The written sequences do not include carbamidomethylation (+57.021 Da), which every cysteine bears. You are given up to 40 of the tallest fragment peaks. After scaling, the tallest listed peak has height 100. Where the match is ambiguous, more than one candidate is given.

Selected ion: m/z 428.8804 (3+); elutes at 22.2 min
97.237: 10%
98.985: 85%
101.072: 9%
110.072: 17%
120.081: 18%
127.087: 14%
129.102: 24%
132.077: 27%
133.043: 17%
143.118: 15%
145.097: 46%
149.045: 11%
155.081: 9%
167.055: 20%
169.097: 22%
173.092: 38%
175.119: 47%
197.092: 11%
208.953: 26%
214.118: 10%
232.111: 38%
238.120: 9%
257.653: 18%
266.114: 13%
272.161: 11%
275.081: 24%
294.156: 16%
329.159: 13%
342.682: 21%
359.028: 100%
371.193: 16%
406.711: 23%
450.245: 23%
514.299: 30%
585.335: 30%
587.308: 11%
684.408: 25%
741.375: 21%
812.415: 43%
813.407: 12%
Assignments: 101.072 = imm(Q), 110.072 = imm(H), 120.081 = imm(F), 133.043 = imm(C(cam)), 175.119 = y1, 197.092 = b2-17, 214.118 = b2, 294.156 = y4^2+, 342.682 = y5^2+, 371.193 = y6^2+, 406.711 = y7^2+, 450.245 = y3, 587.308 = y4, 741.375 = y6, 812.415 = y7
Candidates: {"VNCVAGPHFQR": "99%"}
Calculated mass: 1283.6193 Da | Mass error: +0.0 ppm | Explained intensity: 31% | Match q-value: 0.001 | Measured neutral mass: 1283.619 Da | Peptide ends: one end was not made by the enzyme | Order not shown by the fragments: V1-N2, C3-V4, F9-Q10

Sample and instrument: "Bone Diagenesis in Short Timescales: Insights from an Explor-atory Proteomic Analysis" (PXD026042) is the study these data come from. The sample was obtained from Rattus rattus. Recorded for this sample: material: limb bone; extract: acid-insoluble guanidine hydrochloride extract. Protease: trypsin. MS instrument: Q Exactive HF.